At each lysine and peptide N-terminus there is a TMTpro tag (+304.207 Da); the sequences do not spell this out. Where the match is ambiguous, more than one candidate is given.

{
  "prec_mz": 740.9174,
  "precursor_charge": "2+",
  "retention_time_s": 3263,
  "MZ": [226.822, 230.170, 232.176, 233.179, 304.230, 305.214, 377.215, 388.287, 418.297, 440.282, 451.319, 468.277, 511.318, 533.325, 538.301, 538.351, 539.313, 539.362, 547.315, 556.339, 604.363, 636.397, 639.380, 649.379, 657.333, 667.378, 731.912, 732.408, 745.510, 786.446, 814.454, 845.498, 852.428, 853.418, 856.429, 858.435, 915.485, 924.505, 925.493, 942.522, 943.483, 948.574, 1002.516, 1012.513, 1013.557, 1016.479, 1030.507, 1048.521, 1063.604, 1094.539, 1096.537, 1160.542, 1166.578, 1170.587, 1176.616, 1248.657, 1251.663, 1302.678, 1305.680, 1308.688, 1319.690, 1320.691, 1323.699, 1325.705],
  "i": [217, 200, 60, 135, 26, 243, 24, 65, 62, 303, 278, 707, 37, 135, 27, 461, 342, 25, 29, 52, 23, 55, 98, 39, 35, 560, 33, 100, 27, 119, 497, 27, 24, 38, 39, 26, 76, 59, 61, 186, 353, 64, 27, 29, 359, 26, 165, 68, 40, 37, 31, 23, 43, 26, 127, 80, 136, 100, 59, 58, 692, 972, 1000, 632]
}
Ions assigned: {"451.319": "y1", "538.351": "y2", "942.522": "y5", "1013.557": "y6", "468.277": "b1", "539.313": "b2", "667.378": "b3", "943.483": "b5", "1030.507": "b6", "649.379": "y3-18", "924.505": "y5-18", "925.493": "y5-17", "1012.513": "b6-18", "440.282": "a1", "511.318": "a2", "639.380": "a3", "915.485": "a5", "1002.516": "a6", "731.912": "precursor-18^2", "732.408": "precursor-17^2", "305.214": "intact tag"}
Proposed peptides:
  YAQFESK (near certain, 99%)
Chemical formula: C56[13C]14H107N11[15N]4O19 | Calculated mass: 1479.8219 Da | Error: -1.1 ppm | Share of listed intensity explained: 42% | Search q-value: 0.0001 | Source protein: Putative N-acetylglucosaminyltransferase (Bd1672, Q6MMG0) | Measured neutral mass: 1479.820 Da

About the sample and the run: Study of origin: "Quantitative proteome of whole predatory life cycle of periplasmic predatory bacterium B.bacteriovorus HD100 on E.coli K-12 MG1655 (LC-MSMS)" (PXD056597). The sample derives from Bdellovibrio bacteriovorus HD100. Conditions of this sample: strain: HD100 and K-12 MG1655; material: cell pellet; genotype: wild type; medium: Ca/HEPES buffer. Digestion protease: trypsin. The mass spectrometer used for acquisition was Orbitrap Fusion Lumos.